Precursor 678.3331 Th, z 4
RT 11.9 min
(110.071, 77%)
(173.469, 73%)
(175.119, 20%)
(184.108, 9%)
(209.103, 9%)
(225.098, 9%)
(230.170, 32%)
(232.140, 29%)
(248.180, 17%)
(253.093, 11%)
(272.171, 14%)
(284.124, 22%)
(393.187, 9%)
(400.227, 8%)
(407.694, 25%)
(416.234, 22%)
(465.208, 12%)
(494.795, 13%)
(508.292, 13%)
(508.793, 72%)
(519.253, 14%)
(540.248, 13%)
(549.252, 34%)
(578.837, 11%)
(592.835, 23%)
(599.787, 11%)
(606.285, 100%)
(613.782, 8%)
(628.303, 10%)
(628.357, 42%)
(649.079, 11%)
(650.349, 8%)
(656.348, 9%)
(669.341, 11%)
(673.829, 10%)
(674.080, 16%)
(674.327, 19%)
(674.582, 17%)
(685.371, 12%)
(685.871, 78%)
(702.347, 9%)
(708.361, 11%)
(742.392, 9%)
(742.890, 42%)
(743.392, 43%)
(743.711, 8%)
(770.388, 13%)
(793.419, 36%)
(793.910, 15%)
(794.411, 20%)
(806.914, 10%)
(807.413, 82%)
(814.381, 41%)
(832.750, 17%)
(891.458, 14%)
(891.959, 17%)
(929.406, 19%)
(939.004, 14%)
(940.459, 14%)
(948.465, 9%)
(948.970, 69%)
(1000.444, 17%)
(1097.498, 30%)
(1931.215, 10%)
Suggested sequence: [TMT6plex]-ADENK[TMT6plex]PAAN[Deamidated]NEPADHASASEGR
Certainty: possible
Other contenders: [TMT6plex]-ADENK[TMT6plex]PAANN[Deamidated]EPADHASASEGR [unlikely]
Source protein: RRM domain-containing protein (CTHT_0034440, G0S6C7)
Position in protein: 32-53
Protein's organism: Chaetomium thermophilum
Fragment matches (best match):
(110.071, 77%) imm. H
(173.469, 73%) none
(175.119, 20%) y1
(184.108, 9%) none
(209.103, 9%) int(HA)
(225.098, 9%) int(DH-CO)
(230.170, 32%) tag ion
(232.140, 29%) y2
(248.180, 17%) none
(253.093, 11%) int(DH)
(272.171, 14%) none
(284.124, 22%) int(PAD)
(393.187, 9%) none
(400.227, 8%) none
(407.694, 25%) y8++
(416.234, 22%) b2
(465.208, 12%) y9++
(494.795, 13%) none
(508.292, 13%) none
(508.793, 72%) b5++
(519.253, 14%) y5
(540.248, 13%) y11-H2O++
(549.252, 34%) y11++
(578.837, 11%) none
(592.835, 23%) b7++
(599.787, 11%) none
(606.285, 100%) y6
(613.782, 8%) none
(628.303, 10%) none
(628.357, 42%) b8++
(649.079, 11%) none
(650.349, 8%) none
(656.348, 9%) none
(669.341, 11%) none
(673.829, 10%) parent-H2O++++
(674.080, 16%) parent-NH3++++
(674.327, 19%) parent-NH3++++ 13C
(674.582, 17%) parent-NH3++++ 13C2
(685.371, 12%) none
(685.871, 78%) b9++
(702.347, 9%) b16+++
(708.361, 11%) none
(742.392, 9%) none
(742.890, 42%) b10++
(743.392, 43%) b10++ 13C
(743.711, 8%) none
(770.388, 13%) none
(793.419, 36%) none
(793.910, 15%) none
(794.411, 20%) none
(806.914, 10%) none
(807.413, 82%) b11++
(814.381, 41%) y8
(832.750, 17%) none
(891.458, 14%) b13++
(891.959, 17%) b13++ 13C
(929.406, 19%) y9
(939.004, 14%) none
(940.459, 14%) b14-NH3++
(948.465, 9%) none
(948.970, 69%) b14++
(1000.444, 17%) y10
(1097.498, 30%) y11
(1931.215, 10%) none

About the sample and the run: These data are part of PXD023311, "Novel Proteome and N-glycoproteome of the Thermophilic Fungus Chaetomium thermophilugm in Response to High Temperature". Taxon: Thermochaetoides thermophila. The protease used was trypsin. Acquisition details: instrument Q Exactive Plus, fragmentation HCD.